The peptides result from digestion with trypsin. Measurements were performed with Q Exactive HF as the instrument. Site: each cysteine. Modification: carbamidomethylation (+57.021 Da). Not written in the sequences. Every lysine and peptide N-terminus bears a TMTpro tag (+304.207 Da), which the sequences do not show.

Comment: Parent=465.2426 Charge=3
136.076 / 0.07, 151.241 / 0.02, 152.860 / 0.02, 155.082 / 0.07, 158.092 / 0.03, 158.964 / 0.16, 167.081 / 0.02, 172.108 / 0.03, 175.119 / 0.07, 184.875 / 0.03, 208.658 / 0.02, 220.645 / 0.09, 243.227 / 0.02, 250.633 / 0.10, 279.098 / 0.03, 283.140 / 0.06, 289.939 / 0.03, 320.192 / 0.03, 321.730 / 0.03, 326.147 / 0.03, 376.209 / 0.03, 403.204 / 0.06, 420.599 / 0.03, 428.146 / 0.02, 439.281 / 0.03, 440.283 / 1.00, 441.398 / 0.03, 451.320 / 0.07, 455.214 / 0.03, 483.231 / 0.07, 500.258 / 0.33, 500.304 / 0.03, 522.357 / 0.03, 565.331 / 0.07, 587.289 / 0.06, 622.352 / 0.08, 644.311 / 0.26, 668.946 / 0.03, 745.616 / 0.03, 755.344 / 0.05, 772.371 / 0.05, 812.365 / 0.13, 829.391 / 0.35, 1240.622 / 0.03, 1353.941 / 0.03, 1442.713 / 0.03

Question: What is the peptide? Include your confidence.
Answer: YPGQGSPGGNR
Confidence: 0.99

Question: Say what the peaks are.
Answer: 175.119 y1, 403.204 y4, 500.258 y5, 250.633 y5²⁺, 587.289 y6, 644.311 y7, 772.371 y8, 829.391 y9, 565.331 b2, 622.352 b3, 158.092 y1-NH3, 483.231 y5-NH3, 755.344 y8-NH3, 812.365 y9-NH3, 455.214 y10-NH3²⁺, 440.283 a1, 155.082 int(PG), 283.140 int(PGQ), 326.147 int(PGGN), 136.076 imm Y

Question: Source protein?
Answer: Major prion protein (Prnp, P13852), residues 38 to 48.